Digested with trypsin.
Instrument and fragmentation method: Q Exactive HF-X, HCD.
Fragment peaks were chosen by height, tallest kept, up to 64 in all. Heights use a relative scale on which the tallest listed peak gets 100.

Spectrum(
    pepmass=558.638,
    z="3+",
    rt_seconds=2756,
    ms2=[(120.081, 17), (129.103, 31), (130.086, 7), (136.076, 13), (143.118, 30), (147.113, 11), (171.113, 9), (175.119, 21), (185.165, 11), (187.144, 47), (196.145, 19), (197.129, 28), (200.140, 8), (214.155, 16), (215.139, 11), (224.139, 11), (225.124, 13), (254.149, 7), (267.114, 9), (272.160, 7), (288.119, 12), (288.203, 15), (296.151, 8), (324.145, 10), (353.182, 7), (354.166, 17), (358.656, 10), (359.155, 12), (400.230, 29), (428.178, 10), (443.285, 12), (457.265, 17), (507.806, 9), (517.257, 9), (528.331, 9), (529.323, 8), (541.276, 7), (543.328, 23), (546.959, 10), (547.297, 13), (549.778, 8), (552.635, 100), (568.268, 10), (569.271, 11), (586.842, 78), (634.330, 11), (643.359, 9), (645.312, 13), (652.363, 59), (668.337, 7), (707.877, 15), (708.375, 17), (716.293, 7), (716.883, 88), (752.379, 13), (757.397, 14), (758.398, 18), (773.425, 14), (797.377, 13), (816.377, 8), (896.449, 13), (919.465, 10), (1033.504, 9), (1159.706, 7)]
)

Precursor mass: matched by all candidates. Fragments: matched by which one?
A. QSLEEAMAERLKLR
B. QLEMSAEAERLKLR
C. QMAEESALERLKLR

Selected: B, QLEMSAEAERLKLR. How many b and y ions match? 4 for A, 9 for B and 3 for C.

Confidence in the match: 99%
Matched peaks: 175.119 (y1), 200.140 (y3-NH3 2+), 214.155 (a2), 224.139 (b2-H2O), 225.124 (b2-NH3), 288.119 (internal SAE), 288.203 (y2), 353.182 (b3-H2O), 354.166 (b3-NH3), 359.155 (internal SAEA), 443.285 (y7 2+), 507.806 (y8 2+), 543.328 (y9 2+), 552.635 (precursor-H2O 3+), 586.842 (y10 2+), 643.359 (y11-H2O 2+), 652.363 (y11 2+), 707.877 (y12-H2O 2+), 708.375 (y12-NH3 2+), 716.883 (y12 2+), 773.425 (y13 2+)